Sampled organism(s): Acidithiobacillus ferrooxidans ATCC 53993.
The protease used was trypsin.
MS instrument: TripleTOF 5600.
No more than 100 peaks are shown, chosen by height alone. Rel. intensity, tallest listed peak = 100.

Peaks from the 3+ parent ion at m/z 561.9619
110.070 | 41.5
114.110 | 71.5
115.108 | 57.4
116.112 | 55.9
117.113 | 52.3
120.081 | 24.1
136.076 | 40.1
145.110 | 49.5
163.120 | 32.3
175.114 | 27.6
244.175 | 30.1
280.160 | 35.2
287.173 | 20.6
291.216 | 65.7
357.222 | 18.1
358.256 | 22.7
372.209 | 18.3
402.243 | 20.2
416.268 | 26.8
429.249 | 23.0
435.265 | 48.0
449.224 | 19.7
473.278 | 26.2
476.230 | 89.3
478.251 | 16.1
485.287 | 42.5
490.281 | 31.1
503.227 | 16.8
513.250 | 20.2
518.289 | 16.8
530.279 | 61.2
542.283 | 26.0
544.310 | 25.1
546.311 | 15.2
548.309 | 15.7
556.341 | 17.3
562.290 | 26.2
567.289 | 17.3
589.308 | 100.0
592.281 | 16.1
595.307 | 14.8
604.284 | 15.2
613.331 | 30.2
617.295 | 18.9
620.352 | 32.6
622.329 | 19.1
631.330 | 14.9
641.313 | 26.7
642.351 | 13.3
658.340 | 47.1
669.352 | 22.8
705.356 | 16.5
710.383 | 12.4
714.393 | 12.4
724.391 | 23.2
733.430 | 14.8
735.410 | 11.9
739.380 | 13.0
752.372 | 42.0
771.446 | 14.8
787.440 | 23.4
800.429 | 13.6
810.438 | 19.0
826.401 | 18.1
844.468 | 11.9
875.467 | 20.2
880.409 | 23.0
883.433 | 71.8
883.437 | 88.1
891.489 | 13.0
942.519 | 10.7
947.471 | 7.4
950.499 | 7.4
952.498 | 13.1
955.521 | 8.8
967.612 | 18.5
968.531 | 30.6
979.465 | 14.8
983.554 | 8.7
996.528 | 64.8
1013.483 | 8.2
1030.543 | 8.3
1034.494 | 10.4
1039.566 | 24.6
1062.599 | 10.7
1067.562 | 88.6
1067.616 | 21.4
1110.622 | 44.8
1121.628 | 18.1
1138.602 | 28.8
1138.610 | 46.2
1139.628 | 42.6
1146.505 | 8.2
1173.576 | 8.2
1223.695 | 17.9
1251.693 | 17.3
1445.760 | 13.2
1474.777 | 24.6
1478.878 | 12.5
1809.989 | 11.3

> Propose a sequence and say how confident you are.
  [iTRAQ4plex]-MAEIYQAIGQSGK[iTRAQ4plex] (0.99)

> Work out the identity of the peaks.
ion	m/z
reporter ion	114.110
reporter ion	115.108
reporter ion	116.112
reporter ion	117.113
immonium Y	136.076
intact tag	145.110
y1	291.216
y3	435.265
b3	476.230
y4-NH3	546.311
y9++	548.309
b4	589.308
y5	620.352
y11++	669.352
y6	733.430
b5	752.372
y7-NH3	787.440

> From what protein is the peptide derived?
Cell division coordinator CpoB (ygbF, A0A2W1K1J9), residues 228 to 240; number of other genes with the same peptide: 1.

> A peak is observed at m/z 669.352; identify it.
m/z 669.352 is y11++: the last 11 residues (EIYQAIGQSGK), charge 2+.

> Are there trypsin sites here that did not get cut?
No, none.

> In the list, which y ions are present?
y1, y3, y5, y6, y9 and y11.